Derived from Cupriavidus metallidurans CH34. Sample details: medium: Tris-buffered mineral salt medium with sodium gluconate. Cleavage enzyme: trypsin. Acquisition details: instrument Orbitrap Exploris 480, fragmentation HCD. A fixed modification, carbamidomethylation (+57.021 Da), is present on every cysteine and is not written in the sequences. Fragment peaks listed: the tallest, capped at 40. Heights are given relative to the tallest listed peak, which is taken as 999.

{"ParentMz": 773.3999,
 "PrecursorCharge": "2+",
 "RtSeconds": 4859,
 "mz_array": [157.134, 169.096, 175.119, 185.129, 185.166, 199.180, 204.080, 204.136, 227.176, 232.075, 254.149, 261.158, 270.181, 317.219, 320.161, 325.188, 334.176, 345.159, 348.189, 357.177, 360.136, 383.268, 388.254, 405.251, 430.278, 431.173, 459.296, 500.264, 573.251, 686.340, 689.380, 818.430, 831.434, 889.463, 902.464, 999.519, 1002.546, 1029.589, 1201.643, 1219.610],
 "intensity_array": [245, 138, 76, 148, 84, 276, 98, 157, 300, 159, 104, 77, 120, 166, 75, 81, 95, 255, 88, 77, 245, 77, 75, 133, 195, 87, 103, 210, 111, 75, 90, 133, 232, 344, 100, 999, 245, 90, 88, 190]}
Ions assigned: 204.14 [y2], 317.22 [y3], 388.25 [y4], 459.30 [y5], 689.38 [y7], 818.43 [y8], 889.46 [y9], 1002.55 [y10], 1201.64 [y12], 185.13 [b2], 345.16 [b3], 157.13 [a2], 360.14 [internal CAQ]
Peptide: AICAQIAETEAALGK
Confidence in the match: confident
PTMs: only the fixed ones
Elemental formula: C65H112N18O23S
Theoretical neutral mass: 1544.7868 Da
Error: -1.0 ppm
Intensity explained: 35%
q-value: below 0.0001
Protein: 3-methylmercaptopropionyl-CoA dehydrogenase (Rmet_0739, Q1LQF1)
Neutral mass: 1544.785 Da
Residues whose order the peaks leave open: A1-I2, A4-Q5, T9-E10, G14-K15
Apparently also in the isolation window: ILVGYPAGGTADLAAR (2+, m/z 772.93): 175.12 [y1], 227.18 [b2], 383.27 [b4], 430.28 [y4], 831.43 [y9], 902.46 [y10], 999.52 [y11], 1219.61 [y13]